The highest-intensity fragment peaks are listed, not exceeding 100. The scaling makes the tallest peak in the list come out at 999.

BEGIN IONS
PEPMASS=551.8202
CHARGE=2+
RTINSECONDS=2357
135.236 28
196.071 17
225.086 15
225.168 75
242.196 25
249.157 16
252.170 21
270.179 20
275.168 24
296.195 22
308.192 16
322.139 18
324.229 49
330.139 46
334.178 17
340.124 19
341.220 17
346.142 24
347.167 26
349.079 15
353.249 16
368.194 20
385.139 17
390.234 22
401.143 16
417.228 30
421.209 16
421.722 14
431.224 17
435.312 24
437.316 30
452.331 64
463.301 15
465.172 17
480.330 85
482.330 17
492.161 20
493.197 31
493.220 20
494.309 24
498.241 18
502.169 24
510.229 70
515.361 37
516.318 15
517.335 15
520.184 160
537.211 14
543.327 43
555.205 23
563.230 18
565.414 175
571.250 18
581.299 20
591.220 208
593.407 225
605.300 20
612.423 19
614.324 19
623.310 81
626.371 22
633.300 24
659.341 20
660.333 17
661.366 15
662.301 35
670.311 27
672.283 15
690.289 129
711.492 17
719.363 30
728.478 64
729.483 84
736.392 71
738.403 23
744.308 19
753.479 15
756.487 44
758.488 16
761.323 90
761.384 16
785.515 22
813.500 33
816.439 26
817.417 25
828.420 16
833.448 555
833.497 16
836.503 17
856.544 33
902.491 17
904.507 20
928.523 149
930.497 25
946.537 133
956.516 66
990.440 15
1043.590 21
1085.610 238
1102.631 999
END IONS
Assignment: RLPLLYGDR
Confidence: almost certain
PTMs: none; Calculated mass: 1101.6295 Da; Mass error: -3.3 ppm; Intensity explained: 57%; Bond coverage: 8 of 8; Neutral mass: 1101.626 Da; Order not shown by the fragments: none
Annotated peaks: 1102.63 -> precursor; 833.45 -> y7; 593.41 -> b5; 565.41 -> a5; 928.52 -> b8; 946.54 -> y8; 480.33 -> b4; 623.31 -> y5; 736.39 -> y6; 510.23 -> y4; 452.33 -> a4; 728.48 -> a6; 324.23 -> internal LPL; 330.14 -> y3-NH3; 756.49 -> b6; 813.50 -> b7; 493.20 -> y4-NH3; 417.23 -> y7^2+; 719.36 -> y6-NH3; 347.17 -> y3; 816.44 -> y7-NH3; 242.20 -> a2; 390.23 -> internal LLY; 605.30 -> y5-H2O; 659.34 -> internal PLLYGD; 334.18 -> internal LYG; 463.30 -> b4-NH3

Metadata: Whole fluids stacked on NuPAGE gel and in-gel trypsin digested; HPLC fractions digested in solution. nanoLC on Aurora C18 column with 120 min (fluids) or 40 min (fractions) gradient, timsTOF Pro PASEF DDA. Enzymatic digestion was performed using trypsin. MS used: timsTOF Pro.